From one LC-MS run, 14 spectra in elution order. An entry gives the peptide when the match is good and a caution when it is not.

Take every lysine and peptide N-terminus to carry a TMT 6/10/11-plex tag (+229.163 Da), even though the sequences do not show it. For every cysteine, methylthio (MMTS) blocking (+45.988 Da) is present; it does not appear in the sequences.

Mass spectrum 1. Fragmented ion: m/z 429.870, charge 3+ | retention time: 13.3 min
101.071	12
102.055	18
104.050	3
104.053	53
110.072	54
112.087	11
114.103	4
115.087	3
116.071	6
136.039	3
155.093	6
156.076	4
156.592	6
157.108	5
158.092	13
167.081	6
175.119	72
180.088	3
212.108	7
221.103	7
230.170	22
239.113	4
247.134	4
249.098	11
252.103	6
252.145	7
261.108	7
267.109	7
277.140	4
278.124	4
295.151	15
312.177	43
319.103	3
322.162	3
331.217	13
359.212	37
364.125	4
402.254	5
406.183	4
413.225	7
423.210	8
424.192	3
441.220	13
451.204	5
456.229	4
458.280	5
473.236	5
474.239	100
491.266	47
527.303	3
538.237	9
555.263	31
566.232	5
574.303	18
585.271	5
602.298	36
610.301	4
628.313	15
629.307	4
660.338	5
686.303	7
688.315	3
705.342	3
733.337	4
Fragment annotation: 175.119 y1+, 312.177 y2+, 156.592 y2++, 441.220 y3+, 555.263 y4+, 686.303 y5+, 359.212 b1+, 474.239 b2+, 602.298 b3+, 733.337 b4+, 157.108 y1-H2O+, 158.092 y1-NH3+, 295.151 y2-NH3+, 423.210 y3-H2O+, 212.108 y3-H2O++, 538.237 y4-NH3+, 456.229 b2-H2O+, 585.271 b3-NH3+, 331.217 a1+, 574.303 a3+, 705.342 a4+, 424.192 p-NH3+++, 239.113 internal EH-CO, 249.098 internal EH-H2O, 267.109 internal EH, 101.071 Imm-Q, 102.055 Imm-E, 104.053 Imm-M, 110.072 Imm-H, 112.087 Imm-R-NH3, 230.170 whole tag
Peptide: EDQMNEHR
Probability: 0.99

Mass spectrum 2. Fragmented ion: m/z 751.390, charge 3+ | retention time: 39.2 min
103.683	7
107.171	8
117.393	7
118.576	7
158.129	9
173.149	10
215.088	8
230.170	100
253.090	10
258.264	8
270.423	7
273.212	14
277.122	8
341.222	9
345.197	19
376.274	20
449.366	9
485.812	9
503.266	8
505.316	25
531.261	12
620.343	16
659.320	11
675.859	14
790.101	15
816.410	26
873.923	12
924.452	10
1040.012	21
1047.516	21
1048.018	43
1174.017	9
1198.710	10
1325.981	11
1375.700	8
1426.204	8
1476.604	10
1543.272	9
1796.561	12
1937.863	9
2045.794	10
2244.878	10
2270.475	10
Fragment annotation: 376.274 y1+, 505.316 y2+, 620.343 y3+, 675.859 y7++, 345.197 b1+, 531.261 b3+, 659.320 b4+, 816.410 b10++, 873.923 b11++, 503.266 a3+, 230.170 whole tag
Peptide: DGEQIEKEEDDEK with an M+1 precursor
Probability: 0.99
Protein's organism: Oryctolagus cuniculus

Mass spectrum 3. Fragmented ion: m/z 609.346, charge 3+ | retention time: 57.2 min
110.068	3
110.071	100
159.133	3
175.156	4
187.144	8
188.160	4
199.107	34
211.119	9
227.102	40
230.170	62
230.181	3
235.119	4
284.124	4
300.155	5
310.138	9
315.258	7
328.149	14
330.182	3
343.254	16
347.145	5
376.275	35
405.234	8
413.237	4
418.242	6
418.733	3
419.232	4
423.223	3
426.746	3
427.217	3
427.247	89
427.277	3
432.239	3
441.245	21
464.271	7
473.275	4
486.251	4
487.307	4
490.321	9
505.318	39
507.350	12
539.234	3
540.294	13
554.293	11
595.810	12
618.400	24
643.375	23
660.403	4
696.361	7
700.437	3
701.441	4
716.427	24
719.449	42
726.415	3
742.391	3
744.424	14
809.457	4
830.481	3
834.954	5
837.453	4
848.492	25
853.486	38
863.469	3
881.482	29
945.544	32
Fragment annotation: 376.275 y1+, 505.318 y2+, 618.400 y3+, 719.449 y4+, 848.492 y5+, 945.544 y6+, 473.275 y6++, 742.391 y10++, 343.254 b1+, 490.321 b2+, 643.375 b3+, 744.424 b4+, 881.482 b5+, 441.245 b5++, 554.293 b7++, 487.307 y2-H2O+, 701.441 y4-H2O+, 830.481 y5-H2O+, 464.271 y6-H2O++, 726.415 b4-H2O+, 863.469 b5-H2O+, 432.239 b5-H2O++, 595.810 b8-H2O++, 315.258 a1+, 716.427 a4+, 853.486 a5+, 199.107 internal PE-CO, 227.102 internal PE, 235.119 internal HP, 310.138 internal PET-H2O, 328.149 internal PET, 539.234 internal FH[+15.9949]TH, 110.071 Imm-H, 230.170 whole tag
Peptide: LFH[+15.9949]THPETLEK
Probability: 0.90
Protein's organism: Oryctolagus cuniculus

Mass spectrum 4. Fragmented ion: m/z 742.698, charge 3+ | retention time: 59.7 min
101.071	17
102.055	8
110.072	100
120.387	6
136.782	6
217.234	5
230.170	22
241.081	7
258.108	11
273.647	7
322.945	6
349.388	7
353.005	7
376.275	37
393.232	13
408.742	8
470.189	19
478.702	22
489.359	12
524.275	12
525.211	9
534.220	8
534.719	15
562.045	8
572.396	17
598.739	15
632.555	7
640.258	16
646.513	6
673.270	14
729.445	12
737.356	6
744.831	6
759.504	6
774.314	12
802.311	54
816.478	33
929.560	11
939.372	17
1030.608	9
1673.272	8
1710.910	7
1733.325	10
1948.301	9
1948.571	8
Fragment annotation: 376.275 y1+, 489.359 y2+, 729.445 y4+, 816.478 y5+, 408.742 y5++, 929.560 y6+, 1030.608 y7+, 393.232 b1+, 524.275 b2+, 673.270 b3+, 802.311 b4+, 939.372 b5+, 470.189 b5++, 534.220 b6++, 598.739 b7++, 525.211 b6-H2O++, 640.258 b8-H2O++, 774.314 a4+, 258.108 internal QE, 101.071 Imm-Q, 102.055 Imm-E, 110.072 Imm-H, 230.170 whole tag
Peptide: YMCEHQETISSH[+15.9949]LK
Probability: 0.75
Competing matches: something unlisted, probability 0.25

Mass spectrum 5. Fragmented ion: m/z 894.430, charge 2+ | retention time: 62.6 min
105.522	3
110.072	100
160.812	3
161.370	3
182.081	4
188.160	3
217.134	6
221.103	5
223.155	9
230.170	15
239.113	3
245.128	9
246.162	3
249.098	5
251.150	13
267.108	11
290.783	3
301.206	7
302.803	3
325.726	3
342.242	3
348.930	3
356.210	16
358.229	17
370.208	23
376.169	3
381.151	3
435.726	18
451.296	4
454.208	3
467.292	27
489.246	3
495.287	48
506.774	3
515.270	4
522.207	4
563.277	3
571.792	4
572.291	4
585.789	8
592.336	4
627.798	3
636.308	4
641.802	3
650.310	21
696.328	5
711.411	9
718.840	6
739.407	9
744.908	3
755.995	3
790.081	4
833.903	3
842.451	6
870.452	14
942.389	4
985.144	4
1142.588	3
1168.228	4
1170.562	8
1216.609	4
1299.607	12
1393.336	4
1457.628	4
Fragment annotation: 182.081 y1+, 489.246 y4+, 301.206 b1+, 358.229 b2+, 495.287 b3+, 592.336 b4+, 739.407 b5+, 870.452 b6+, 435.726 b6++, 1170.562 b8+, 585.789 b8++, 1299.607 b9+, 650.310 b9++, 718.840 b10++, 641.802 b9-NH3++, 467.292 a3+, 711.411 a5+, 842.451 a6+, 217.134 internal PF-CO, 223.155 internal HL-CO, 239.113 internal EH-CO, 245.128 internal PF, 249.098 internal EH-H2O, 251.150 internal HL, 267.108 internal EH, 376.169 internal PFM, 381.151 internal NEH, 110.072 Imm-H, 230.170 whole tag
Peptide: AGHPFMWNEHLGY
Probability: 0.99
Protein's organism: Oryctolagus cuniculus

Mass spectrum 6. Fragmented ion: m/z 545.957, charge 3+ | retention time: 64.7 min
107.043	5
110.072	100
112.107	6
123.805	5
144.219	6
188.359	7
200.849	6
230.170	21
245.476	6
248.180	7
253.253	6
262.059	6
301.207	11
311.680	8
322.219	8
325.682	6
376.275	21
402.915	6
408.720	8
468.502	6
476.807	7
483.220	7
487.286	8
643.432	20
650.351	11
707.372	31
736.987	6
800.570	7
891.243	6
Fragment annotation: 376.275 y1+, 643.432 y4+, 322.219 y4++, 301.207 b1+, 487.286 b2+, 650.351 b3+, 707.372 b4+, 110.072 Imm-H, 230.170 whole tag
Peptide: AWYGHCPGLK
Probability: 0.99
Protein's organism: Oryctolagus cuniculus

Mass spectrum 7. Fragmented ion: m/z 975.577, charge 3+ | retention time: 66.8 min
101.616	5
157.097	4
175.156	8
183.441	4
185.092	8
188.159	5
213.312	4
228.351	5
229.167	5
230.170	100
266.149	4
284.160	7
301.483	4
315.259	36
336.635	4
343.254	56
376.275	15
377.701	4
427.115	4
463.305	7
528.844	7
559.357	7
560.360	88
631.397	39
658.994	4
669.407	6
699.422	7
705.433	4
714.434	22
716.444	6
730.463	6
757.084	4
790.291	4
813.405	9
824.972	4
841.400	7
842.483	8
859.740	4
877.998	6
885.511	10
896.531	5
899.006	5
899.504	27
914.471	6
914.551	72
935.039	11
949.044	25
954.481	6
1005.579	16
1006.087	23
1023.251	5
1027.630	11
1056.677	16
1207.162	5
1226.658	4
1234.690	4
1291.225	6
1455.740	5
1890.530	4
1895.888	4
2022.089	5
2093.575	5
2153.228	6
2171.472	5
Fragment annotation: 376.275 y1+, 463.305 y2+, 560.360 y3+, 631.397 y4+, 730.463 y5+, 914.551 y7+, 1027.630 y8+, 1291.225 y22++, 343.254 b1+, 699.422 b5+, 1056.677 b6+, 528.844 b6++, 669.407 b9++, 842.483 b13++, 899.504 b14++, 949.044 b15++, 1005.579 b16++, 896.531 y7-H2O+, 315.259 a1+, 157.097 internal PS-CO, 185.092 internal PS, 266.149 internal PSV-H2O, 284.160 internal PSV, 714.434 internal PTSAK, 230.170 whole tag, 1006.087 b16++ isotope
Peptide: LPTSAKPPSATSSNVLPSVAPSK with an M+1 precursor
Probability: 0.99
Protein's organism: Oryctolagus cuniculus

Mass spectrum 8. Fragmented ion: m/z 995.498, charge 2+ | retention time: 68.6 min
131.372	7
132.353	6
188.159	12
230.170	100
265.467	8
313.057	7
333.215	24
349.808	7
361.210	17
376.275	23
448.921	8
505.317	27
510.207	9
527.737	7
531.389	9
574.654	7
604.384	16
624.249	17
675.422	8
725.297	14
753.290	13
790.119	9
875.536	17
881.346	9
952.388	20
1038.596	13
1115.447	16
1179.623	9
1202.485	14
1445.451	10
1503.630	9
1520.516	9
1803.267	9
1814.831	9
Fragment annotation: 376.275 y1+, 505.317 y2+, 604.384 y3+, 675.422 y4+, 875.536 y6+, 1038.596 y7+, 361.210 b1+, 510.207 b2+, 624.249 b3+, 753.290 b4+, 881.346 b5+, 952.388 b6+, 1115.447 b7+, 1202.485 b8+, 333.215 a1+, 725.297 a4+, 230.170 whole tag
Peptide: MCNEQAYSLAVEK
Probability: 0.99
Protein's organism: Oryctolagus cuniculus

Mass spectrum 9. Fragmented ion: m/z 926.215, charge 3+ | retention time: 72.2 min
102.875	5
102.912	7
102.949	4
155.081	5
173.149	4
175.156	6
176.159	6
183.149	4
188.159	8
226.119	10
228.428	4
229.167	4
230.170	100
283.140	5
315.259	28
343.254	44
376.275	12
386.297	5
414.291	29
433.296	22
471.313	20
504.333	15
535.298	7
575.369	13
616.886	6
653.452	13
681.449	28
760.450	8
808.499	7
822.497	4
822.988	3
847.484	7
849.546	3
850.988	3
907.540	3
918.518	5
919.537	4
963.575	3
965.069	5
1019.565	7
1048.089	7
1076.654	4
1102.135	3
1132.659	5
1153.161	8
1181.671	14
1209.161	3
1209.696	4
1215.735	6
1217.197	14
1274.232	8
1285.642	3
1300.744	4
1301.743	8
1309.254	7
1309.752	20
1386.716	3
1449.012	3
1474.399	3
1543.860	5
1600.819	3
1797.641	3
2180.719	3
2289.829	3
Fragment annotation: 376.275 y1+, 433.296 y2+, 504.333 y3+, 575.369 y4+, 760.450 y6+, 847.484 y7+, 918.518 y8+, 1019.565 y9+, 1132.659 y10+, 1543.860 y15+, 1048.089 y21++, 1153.161 y23++, 1181.671 y24++, 1217.197 y25++, 343.254 b1+, 414.291 b2+, 471.313 b3+, 681.449 b5+, 849.546 b7+, 963.575 b9+, 1076.654 b10+, 616.886 b11++, 822.497 b16++, 965.069 b19++, 1300.744 y12-H2O+, 1215.735 b11-NH3+, 315.259 a1+, 386.297 a2+, 653.452 a5+, 155.081 internal GP, 226.119 internal AGP, 283.140 internal PAGG, 230.170 whole tag, 1301.743 y12-H2O+ isotope
Peptide: LAGPLPAGGLRPGASVLTASGQAAGK with an M+1 precursor
Probability: 0.99
Protein's organism: Oryctolagus cuniculus

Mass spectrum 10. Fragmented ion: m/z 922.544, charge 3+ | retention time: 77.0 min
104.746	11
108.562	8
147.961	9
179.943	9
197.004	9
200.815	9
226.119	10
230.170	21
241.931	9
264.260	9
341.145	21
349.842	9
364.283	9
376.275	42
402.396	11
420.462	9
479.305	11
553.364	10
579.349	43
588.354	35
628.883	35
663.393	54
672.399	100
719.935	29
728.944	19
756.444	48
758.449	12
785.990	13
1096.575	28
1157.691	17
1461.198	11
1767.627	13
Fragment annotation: 376.275 y1+, 588.354 y3+, 756.444 y5+, 1096.575 y8+, 479.305 b4++, 1157.691 b6+, 579.349 b6++, 628.883 b7++, 672.399 b8++, 728.944 b9++, 663.393 b8-H2O++, 719.935 b9-H2O++, 226.119 internal PQ, 341.145 internal PQD, 230.170 whole tag
Peptide: KQELAEVSLLVPQDPAPDK with an M+1 precursor
Probability: 0.99
Protein's organism: Oryctolagus cuniculus

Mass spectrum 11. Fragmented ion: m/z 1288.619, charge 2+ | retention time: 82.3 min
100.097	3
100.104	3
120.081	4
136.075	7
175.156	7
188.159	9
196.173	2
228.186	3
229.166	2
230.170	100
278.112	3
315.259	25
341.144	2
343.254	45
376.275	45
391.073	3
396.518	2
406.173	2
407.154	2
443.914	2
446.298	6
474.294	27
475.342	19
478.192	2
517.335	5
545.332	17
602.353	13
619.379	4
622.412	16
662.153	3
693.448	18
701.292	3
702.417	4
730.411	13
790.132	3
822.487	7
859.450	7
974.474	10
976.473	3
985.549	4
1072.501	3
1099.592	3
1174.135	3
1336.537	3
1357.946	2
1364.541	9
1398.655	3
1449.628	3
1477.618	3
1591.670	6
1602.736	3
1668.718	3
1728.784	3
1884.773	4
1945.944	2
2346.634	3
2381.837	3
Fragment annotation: 376.275 y1+, 475.342 y2+, 622.412 y3+, 693.448 y4+, 822.487 y5+, 985.549 y6+, 1099.592 y7+, 1602.736 y12+, 343.254 b1+, 474.294 b2+, 545.332 b3+, 602.353 b4+, 730.411 b5+, 859.450 b6+, 974.474 b7+, 1364.541 b11+, 1477.618 b12+, 1591.670 b13+, 315.259 a1+, 446.298 a2+, 517.335 a3+, 702.417 a5+, 1449.628 a12+, 278.112 internal NY, 391.073 internal SN[-17.0265]GC, 407.154 internal NYE, 478.192 internal NYEA, 120.081 Imm-F, 136.075 Imm-Y, 230.170 whole tag
Peptide: LMAGQEDSN[-17.0265]GCINYEAFVK
Probability: 0.70
Competing matches: something unlisted, probability 0.30

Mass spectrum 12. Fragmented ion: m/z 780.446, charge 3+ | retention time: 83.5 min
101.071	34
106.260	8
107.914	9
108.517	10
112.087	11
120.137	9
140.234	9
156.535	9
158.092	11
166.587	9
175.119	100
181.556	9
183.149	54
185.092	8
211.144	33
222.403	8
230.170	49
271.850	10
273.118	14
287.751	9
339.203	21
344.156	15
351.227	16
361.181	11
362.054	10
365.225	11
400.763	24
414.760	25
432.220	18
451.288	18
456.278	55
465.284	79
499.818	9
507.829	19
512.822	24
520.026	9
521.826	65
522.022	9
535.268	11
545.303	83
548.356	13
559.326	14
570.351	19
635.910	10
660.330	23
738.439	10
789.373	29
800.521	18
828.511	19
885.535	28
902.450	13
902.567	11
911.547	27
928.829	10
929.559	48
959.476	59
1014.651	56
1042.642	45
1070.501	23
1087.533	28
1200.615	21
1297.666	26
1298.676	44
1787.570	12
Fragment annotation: 175.119 y1+, 361.181 y3+, 432.220 y4+, 545.303 y5+, 660.330 y6+, 789.373 y7+, 902.450 y8+, 959.476 y9+, 1087.533 y10+, 1200.615 y11+, 1297.666 y12+, 365.225 b4++, 828.511 b5+, 414.760 b5++, 929.559 b6+, 465.284 b6++, 1042.642 b7+, 521.826 b7++, 570.351 b8++, 158.092 y1-NH3+, 273.118 y2-NH3+, 344.156 y3-NH3+, 1070.501 y10-NH3+, 535.268 y10-H2O++, 911.547 b6-H2O+, 456.278 b6-H2O++, 512.822 b7-H2O++, 800.521 a5+, 1014.651 a7+, 183.149 internal LP-CO, 211.144 internal LP, 339.203 internal PLQ, 101.071 Imm-Q, 112.087 Imm-R-NH3, 230.170 whole tag
Peptide: RLETVTLPLQGLEDLAADR
Probability: 0.75
Competing matches: something unlisted, probability 0.25

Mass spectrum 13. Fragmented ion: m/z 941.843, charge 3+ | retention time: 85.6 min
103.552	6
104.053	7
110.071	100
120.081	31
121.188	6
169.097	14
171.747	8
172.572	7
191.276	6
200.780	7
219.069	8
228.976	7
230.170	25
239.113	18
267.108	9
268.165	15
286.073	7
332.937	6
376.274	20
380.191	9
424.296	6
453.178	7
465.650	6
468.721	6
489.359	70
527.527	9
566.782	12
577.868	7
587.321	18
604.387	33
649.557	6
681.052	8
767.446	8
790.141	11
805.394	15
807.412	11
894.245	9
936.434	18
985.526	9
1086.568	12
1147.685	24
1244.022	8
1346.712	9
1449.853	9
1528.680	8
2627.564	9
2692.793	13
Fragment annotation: 376.274 y1+, 489.359 y2+, 604.387 y3+, 767.446 y4+, 1147.685 y8+, 587.321 b3+, 805.394 b5+, 936.434 b6+, 1086.568 b8-CH4SO+, 1346.712 b10-CH4SO+, 169.097 internal PA, 239.113 internal HE-CO, 267.108 internal HE, 268.165 internal PAV, 380.191 internal LHE, 104.053 Imm-M, 110.071 Imm-H, 120.081 Imm-F, 230.170 whole tag
Peptide: IEDM[+15.9949]AMLTFLHEPAVLYN[+0.9840]LK
Probability: 0.90
Protein's organism: Oryctolagus cuniculus

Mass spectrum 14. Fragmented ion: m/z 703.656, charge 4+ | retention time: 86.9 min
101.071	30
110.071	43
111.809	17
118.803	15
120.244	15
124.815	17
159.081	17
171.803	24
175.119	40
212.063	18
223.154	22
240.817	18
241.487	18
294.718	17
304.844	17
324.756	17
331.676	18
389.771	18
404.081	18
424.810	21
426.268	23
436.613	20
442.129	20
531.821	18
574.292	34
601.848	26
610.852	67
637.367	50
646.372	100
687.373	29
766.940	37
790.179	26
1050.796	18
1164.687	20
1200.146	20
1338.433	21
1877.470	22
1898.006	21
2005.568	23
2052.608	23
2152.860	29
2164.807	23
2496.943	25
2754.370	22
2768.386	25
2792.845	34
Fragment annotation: 175.119 y1+, 574.292 y5+, 687.373 y6+, 531.821 b5++, 610.852 b7++, 646.372 b8++, 766.940 b10++, 601.848 b7-H2O++, 637.367 b8-H2O++, 101.071 Imm-Q, 110.071 Imm-H
Peptide: KFDVNASAIQVLIEHIGNLDR with an M+1 precursor
Probability: 0.90
Protein's organism: Oryctolagus cuniculus

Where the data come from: Organism(s): Oryctolagus cuniculus. The sample: strain: New Zealand White; material: left ventricular myocardium; tmt channels: daunorubicin-treated and saline control, 3 animals each. Digestion of the proteins employed trypsin. Spectra were acquired by HCD fragmentation; the instrument was Q Exactive.